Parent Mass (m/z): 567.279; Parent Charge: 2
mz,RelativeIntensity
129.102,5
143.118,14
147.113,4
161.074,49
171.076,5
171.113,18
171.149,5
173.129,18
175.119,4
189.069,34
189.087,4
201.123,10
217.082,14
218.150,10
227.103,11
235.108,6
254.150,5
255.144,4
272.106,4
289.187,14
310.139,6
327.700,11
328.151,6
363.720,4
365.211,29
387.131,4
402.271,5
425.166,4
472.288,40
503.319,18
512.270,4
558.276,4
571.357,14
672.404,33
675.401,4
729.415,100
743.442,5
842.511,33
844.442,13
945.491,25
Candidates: {"GMTDPETIAAK": "99%"}
Formula: C47H80N12O18S
Calculated monoisotopic mass: 1132.5434 Da
Bond coverage: 8 of 10
Protein: Small ribosomal subunit protein uS5 (rpsE, A0A2K8UDI1)
Residues: 148-158
Organism: Candidatus Thiodictyon
What each peak is: 129.102: y1-H2O | 147.113: y1 | 161.074: a2 | 189.069: b2 | 189.087: TD-CO internal | 201.123: y2-NH3 | 217.082: TD internal | 218.150: y2 | 227.103: PE internal | 272.106: b3-H2O | 289.187: y3 | 310.139: PET-H2O internal | 328.151: PET internal | 365.211: y7++ | 387.131: b4-H2O | 402.271: y4 | 503.319: y5 | 512.270: PETIA internal | 558.276: parent-H2O++ | 729.415: y7 | 844.442: y8 | 945.491: y9

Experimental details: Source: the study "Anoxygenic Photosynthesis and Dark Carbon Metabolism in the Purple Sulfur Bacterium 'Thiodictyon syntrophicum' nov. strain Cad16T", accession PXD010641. Organism of origin: Candidatus Thiodictyon syntrophicum str. Cad16. Conditions of this sample: strain: Cad16T; genome: GCA_002813775.1; material: cells from in situ dialysis bag culture; medium: autotrophic Pfennig's medium II; setting: Lake Cadagno chemocline, in situ. The proteins had been digested by trypsin. These are HCD spectra acquired on Q Exactive.